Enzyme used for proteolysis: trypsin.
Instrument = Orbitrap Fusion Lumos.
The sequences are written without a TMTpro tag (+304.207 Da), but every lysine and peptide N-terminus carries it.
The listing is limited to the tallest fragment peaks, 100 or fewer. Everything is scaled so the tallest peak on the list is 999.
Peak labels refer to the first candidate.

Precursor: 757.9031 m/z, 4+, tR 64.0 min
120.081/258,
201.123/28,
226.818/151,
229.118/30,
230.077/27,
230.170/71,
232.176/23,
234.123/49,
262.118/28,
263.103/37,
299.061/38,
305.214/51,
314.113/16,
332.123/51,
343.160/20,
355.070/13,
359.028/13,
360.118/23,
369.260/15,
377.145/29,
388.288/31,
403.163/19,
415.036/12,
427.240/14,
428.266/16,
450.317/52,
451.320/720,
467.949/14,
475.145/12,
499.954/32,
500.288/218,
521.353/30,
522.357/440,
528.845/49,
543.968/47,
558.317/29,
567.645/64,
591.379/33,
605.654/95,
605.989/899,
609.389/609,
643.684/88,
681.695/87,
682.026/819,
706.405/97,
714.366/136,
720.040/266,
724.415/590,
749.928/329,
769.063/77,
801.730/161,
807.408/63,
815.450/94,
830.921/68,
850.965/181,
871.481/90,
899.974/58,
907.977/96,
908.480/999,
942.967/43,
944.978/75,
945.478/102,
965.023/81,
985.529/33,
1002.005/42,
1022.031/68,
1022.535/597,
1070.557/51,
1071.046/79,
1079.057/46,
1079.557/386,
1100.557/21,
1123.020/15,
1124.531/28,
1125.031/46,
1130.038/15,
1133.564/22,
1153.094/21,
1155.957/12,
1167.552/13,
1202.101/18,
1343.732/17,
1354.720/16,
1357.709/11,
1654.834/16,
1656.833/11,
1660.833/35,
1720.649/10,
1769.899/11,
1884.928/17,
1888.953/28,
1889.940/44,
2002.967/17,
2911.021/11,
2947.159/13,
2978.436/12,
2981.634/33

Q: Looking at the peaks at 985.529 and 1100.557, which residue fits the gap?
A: The spacing comes out at 115.028. That corresponds to aspartate (D), residue mass 115.027.

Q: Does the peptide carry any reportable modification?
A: No modification to report.

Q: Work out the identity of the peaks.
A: y1 = 451.320, y2 = 522.357, y3 = 609.389, y4 = 724.415, y5 = 871.481, y6 = 985.529, y7 = 1100.557, b1++ = 369.260, b3++ = 528.845, b5+++ = 428.266, b7++ = 749.928, b7+++ = 500.288, b8++ = 815.450, b8+++ = 543.968, b9++ = 850.965, b9+++ = 567.645, b10++ = 908.480, b10+++ = 605.989, b11++ = 965.023, b11+++ = 643.684, b12++ = 1022.535, b12+++ = 682.026, b13++ = 1079.557, b13+++ = 720.040, b14++ = 1153.094, b14+++ = 769.063, b15+++ = 807.408, y3-H2O = 591.379, y4-H2O = 706.405, y5-H2O++ = 427.240, b10-NH3++ = 899.974, b13-H2O++ = 1070.557, b13-NH3++ = 1071.046, b15-NH3++ = 1202.101, internal-DL-CO = 201.123, internal-DL = 229.118, internal-DN = 230.077, internal-NF-CO = 234.123, internal-NF = 262.118, internal-FD = 263.103, internal-LDN = 343.160, internal-DNF = 377.145, immonium F = 120.081, whole tag = 305.214

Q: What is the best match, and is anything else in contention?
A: KYRPETDMADLDNFDSAK
Match probability: 0.99

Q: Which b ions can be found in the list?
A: b1, b3, b5, b7, b8, b9, b10, b11, b12, b13, b14 and b15.

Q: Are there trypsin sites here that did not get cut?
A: Count: 1. Location: after K1.